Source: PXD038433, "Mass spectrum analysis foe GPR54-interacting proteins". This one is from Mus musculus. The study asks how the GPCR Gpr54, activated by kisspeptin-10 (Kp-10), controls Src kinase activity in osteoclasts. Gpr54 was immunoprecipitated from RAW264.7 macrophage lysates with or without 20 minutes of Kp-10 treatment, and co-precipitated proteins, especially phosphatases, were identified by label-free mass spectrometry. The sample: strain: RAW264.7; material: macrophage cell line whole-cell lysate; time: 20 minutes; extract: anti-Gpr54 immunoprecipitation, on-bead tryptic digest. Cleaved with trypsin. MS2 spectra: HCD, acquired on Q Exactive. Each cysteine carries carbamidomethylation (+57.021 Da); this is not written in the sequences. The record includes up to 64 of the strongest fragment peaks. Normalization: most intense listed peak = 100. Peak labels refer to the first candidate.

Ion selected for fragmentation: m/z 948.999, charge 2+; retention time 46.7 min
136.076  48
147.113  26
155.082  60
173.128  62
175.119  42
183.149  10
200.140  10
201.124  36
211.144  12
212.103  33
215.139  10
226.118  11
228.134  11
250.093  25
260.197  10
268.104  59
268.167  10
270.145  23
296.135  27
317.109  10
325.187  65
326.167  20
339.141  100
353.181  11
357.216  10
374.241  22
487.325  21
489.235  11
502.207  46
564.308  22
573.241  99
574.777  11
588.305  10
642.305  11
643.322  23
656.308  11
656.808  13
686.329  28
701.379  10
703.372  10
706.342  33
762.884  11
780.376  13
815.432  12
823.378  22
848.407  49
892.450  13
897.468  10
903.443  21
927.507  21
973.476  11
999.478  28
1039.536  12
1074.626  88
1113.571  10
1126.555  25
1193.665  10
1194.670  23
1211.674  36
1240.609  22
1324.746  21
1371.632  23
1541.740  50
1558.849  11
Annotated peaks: 147.113 is y1 | 260.197 is y2 | 374.241 is y3 | 487.325 is y4 | 1074.626 is y9 | 1211.674 is y10 | 1324.746 is y11 | 1558.849 is y13 | 268.104 is b2 | 339.141 is b3 | 502.207 is b4 | 573.241 is b5 | 686.329 is b6 | 823.378 is b7 | 574.777 is b10^2 | 656.308 is b11^2 | 357.216 is y3-NH3 | 1193.665 is y10-H2O | 1194.670 is y10-NH3 | 250.093 is b2-H2O | 183.149 is internal-PL-CO | 200.140 is internal-LN-CO | 211.144 is internal-PL | 228.134 is internal-LN | 489.235 is internal-PLDY | 588.305 is internal-PLDYV | 136.076 is imm Y | 656.808 is b11^2+i
Call: [+43.0058]-SHAYAIHPLDYVLNLK
How sure: probable
Modified residues: carbamylation on the N-terminus; Elemental formula: C88H133N23O24; Calculated monoisotopic mass: 1895.9894 Da; Share of listed intensity explained: 48%; Bond coverage: 12 of 15; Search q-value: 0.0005; Protein: 2'-5'-oligoadenylate synthase-like protein 1 (Oasl1, Q8VI94); Residues: 441-456; Organism: Mus musculus; Measured neutral mass: 1895.983 Da